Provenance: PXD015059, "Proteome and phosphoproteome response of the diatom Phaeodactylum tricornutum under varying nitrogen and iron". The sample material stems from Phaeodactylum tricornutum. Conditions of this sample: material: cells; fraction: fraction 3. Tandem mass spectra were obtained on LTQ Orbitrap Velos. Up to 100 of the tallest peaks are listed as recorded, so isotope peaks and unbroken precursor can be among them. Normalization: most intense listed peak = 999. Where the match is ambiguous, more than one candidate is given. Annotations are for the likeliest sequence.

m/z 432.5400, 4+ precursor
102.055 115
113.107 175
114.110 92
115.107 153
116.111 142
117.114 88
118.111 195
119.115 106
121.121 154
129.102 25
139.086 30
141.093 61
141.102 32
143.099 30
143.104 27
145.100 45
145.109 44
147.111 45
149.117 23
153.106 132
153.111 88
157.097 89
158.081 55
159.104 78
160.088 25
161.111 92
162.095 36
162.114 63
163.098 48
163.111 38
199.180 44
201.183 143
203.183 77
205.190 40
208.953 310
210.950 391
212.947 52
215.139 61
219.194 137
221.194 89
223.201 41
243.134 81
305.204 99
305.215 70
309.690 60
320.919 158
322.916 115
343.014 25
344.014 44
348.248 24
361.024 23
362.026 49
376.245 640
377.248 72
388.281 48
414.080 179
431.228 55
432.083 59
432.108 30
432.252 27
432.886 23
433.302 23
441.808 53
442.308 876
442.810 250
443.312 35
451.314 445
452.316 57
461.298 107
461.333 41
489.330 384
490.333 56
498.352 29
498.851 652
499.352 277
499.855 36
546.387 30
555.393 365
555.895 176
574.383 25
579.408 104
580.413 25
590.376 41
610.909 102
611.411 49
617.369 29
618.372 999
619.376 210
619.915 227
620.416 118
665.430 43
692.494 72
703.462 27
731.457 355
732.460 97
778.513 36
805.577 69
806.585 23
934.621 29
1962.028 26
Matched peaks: b3 at 618.372, y2++ at 442.308, y3++ at 498.851, b1 at 376.245, y1 at 451.314, b2 at 489.330, y4++ at 555.393, b4 at 731.457, y3++ isotope at 499.352, y2++ isotope at 442.810, y5++ at 619.915, b3 isotope at 619.376, tag reporter at 118.111, y4++ isotope at 555.895, tag reporter at 113.107, tag reporter at 121.121, tag reporter at 115.107, tag reporter at 116.111, y5++ isotope at 620.416, Imm-E at 102.055, tag reporter at 119.115, y5-H2O++ at 610.909, b4 isotope at 732.460, tag reporter at 114.110, tag reporter at 117.114, internal-IE at 243.134, b1 isotope at 377.248, intact tag at 305.215, internal-IE-CO at 215.139, y1 isotope at 452.316, b2 isotope at 490.333, y5-H2O++ isotope at 611.411, a2 at 461.333, a3 at 590.376, y3++ 2nd isotope at 499.855, y2++ 2nd isotope at 443.312, internal-LK[iTRAQ8plex] at 546.387, a4 at 703.462, a1 at 348.248, y1-H2O at 433.302
Interpretation: [iTRAQ8plex]-AIEILK[iTRAQ8plex]K[iTRAQ8plex] (confidence 0.99)
PTMs: an iTRAQ 8-plex tag on the N-terminus, an iTRAQ 8-plex tag on K6 and an iTRAQ 8-plex tag on K7 | Formula: C59[13C]21H143N18[15N]3O19 | Monoisotopic mass: 1726.1485 Da | Precursor error: -10.2 ppm | Bonds covered: 6 of 6 | Measured neutral mass: 1726.131 Da | Stretches of unproven order: none